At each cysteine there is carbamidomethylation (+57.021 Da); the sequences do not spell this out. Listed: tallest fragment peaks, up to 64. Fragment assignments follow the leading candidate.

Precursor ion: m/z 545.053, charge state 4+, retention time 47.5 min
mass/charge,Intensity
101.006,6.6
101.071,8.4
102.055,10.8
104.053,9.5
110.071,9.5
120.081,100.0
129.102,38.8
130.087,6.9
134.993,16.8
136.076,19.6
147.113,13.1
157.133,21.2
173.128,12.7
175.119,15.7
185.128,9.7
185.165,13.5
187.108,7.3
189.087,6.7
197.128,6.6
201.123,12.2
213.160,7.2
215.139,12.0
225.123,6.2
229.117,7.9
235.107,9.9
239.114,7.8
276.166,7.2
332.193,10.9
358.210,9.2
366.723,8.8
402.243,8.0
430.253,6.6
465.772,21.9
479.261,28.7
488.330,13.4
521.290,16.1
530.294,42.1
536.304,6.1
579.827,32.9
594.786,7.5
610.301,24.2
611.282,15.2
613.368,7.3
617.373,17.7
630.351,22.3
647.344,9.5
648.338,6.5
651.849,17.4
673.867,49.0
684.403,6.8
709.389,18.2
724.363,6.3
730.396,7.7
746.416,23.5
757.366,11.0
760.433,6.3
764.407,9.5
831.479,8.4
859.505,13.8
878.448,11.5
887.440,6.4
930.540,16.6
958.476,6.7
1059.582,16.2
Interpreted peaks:
| m/z | ion |
|---|---|
| 175.119 | y1 |
| 488.330 | y4 |
| 617.373 | y5 |
| 746.416 | y6 |
| 859.505 | y7 |
| 430.253 | y7 2+ |
| 930.540 | y8 |
| 465.772 | y8 2+ |
| 1059.582 | y9 |
| 530.294 | y9 2+ |
| 579.827 | y10 2+ |
| 630.351 | y11 2+ |
| 673.867 | y12 2+ |
| 709.389 | y13 2+ |
| 129.102 | b2 2+ |
| 613.368 | b5 |
| 760.433 | b6 |
| 831.479 | b7 |
| 521.290 | y9-H2O 2+ |
| 157.133 | int AL-CO |
| 173.128 | int TV-CO |
| 185.128 | int AL |
| 189.087 | int ST |
| 201.123 | int TV |
| 229.117 | int VE |
| 101.071 | imm. Q |
| 102.055 | imm. E |
| 120.081 | imm. F |
Top candidate: KKLQDFASTVEALEEGKKR
Reliability: very high, 99%
Modified residues: none; Elemental formula: C95H161N27O31; Theoretical neutral mass: 2176.1852 Da; Bonds covered: 13 of 18; Measured neutral mass: 2176.183 Da

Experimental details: The biological material was derived from Homo sapiens. Experimental condition: run type: fraction series; material: ureter tissue; clinical group: healthy; extract: whole tissue protein extract, OFFGel isoelectric focusing prefractionation, tryptic digest; method: Q Exactive, 120 min reversed-phase gradient, DDA; fraction: OFFGel fraction 7. The protease here was trypsin. Precursor fragmentation: HCD.